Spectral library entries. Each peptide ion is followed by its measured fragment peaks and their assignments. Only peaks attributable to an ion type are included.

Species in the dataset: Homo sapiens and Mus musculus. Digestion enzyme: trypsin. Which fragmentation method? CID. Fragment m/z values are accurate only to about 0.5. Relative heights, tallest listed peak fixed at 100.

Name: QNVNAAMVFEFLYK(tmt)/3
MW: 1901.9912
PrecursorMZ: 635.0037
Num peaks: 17
376.35 66 y1
377.19 10 y1 iso1
400.40 9 y4^2
488.29 8 b9^2
521.32 4 y2-H2O
539.37 100 y2
540.37 24 y2 iso1
552.75 21 b10^2
588.07 5 y7^2
598.38 7 b6
626.24 33 b11^2
652.40 24 y3
673.87 12 b12-H2O^2
682.75 66 b12^2
764.65 72 b13^2
828.35 9 b8
1104.45 7 b10
Confidence: 99%